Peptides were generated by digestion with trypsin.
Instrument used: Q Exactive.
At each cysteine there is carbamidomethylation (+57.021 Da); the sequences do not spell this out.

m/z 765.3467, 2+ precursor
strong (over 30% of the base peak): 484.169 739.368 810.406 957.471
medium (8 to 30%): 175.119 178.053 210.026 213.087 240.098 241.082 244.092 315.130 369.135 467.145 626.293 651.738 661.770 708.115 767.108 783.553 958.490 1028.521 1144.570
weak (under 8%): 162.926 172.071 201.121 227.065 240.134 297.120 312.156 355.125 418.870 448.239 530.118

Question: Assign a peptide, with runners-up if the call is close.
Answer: EEQDAFAINSYSR
Probability correct: 99%
Runners-up: n/a

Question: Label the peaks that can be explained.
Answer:
- 175.12: y1+
- 241.08: b2-H2O+
- 244.09: internal QD
- 315.13: internal QDA
- 369.14: b3-H2O+
- 484.17: b4-H2O+
- 626.29: y5+
- 739.37: y6+
- 810.41: y7+
- 957.47: y8+
- 1028.52: y9+

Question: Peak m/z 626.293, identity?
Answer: The ion y5+ gives the peak at m/z 626.293; it corresponds to the last 5 residues (NSYSR), charge 1+.

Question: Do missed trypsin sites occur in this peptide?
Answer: It has none.

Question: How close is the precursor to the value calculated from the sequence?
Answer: By calculation the m/z is 765.3470, which means an error of -0.4 ppm.

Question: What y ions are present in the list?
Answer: y1, y5, y6, y7, y8 and y9.